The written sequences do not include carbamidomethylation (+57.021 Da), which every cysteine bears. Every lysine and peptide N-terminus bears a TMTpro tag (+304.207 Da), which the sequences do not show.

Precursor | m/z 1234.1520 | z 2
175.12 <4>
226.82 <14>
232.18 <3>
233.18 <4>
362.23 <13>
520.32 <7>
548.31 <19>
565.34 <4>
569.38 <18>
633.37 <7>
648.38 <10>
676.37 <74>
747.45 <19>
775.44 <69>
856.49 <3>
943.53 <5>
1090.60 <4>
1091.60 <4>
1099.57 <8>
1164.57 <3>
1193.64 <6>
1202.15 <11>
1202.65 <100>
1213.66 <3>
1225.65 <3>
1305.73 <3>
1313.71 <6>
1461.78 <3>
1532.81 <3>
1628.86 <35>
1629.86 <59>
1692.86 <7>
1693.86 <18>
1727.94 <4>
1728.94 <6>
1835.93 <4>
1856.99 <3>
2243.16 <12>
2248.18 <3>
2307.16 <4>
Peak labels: 676.37: b3, 775.44: b4, 1629.86: y16-CH4SO isotope, 1628.86: y16-CH4SO, 548.31: b2, 747.45: a4, 569.38: y5-CH4SO, 362.23: b1, 1202.15: parent-CH4SO++, 648.38: a3, 1099.57: y11-CH4SO, 1692.86: y16, 520.32: a2, 633.37: y5, 1728.94: y17-CH4SO isotope, 1313.71: y13-CH4SO, 943.53: b6, 1091.60: b7 isotope, 175.12: y1, 1727.94: y17-CH4SO, 1090.60: b7, 856.49: y8-CH4SO
Top candidate: GWQVPAFTLGGEATDIVVM(+15.99)R
Assignment confidence: 0.90
PTMs: oxidation on M19; Chemical formula: C105[13C]7H176N26[15N]2O32S; Calculated mass: 2466.2902 Da; Measured neutral mass: 2466.289 Da; Order taken from the database: P5-A6, T8-D15, I16-M19

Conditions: Digestion enzyme: trypsin. Which instrument? Orbitrap Fusion Lumos.